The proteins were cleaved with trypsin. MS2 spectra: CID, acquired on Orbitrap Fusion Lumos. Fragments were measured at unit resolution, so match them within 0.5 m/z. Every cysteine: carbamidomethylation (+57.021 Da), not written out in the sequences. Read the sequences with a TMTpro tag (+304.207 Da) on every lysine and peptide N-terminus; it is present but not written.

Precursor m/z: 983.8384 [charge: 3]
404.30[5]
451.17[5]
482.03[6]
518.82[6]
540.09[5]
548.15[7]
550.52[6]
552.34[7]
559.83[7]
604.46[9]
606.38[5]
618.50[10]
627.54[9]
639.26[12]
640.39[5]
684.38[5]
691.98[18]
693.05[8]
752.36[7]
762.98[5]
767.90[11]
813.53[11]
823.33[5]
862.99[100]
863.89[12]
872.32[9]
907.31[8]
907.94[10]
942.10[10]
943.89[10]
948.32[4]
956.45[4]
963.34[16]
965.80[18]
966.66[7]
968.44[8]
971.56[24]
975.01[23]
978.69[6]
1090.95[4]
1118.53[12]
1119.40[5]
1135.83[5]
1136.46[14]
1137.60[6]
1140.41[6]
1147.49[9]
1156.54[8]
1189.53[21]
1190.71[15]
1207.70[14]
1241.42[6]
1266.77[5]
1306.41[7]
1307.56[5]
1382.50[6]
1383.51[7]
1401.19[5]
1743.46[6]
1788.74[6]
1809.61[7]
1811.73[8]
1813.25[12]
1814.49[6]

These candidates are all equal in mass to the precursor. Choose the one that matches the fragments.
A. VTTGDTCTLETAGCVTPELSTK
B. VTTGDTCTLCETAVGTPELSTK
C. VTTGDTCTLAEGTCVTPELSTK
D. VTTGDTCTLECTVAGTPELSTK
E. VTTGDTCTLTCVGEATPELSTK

D (VTTGDTCTLECTVAGTPELSTK). Matching the b and y ions to the spectrum gives 12 for A, 14 for B, 12 for C, 16 for D and 12 for E.

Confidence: 0.99
Peak labels:
  451.17 y1
  552.34 y2
  639.26 y3
  752.36 y4
  1136.46 y8
  1207.70 y9
  604.46 y9(2+)
  404.30 b1
  606.38 b3
  1140.41 b8
  627.54 b9(2+)
  1382.50 b10
  691.98 b10(2+)
  872.32 b13(2+)
  907.31 b14(2+)
  1156.54 b19(2+)
  1118.53 y8-H2O
  1189.53 y9-H2O
  762.98 b11-H2O(2+)
  813.53 b12-H2O(2+)
  862.99 b13-H2O(2+)
  1147.49 b19-H2O(2+) or b19-NH3(2+)
  640.39 y3 M+1
  1119.40 y8-H2O M+1
  1137.60 y8 M+1
  1190.71 y9-H2O M+1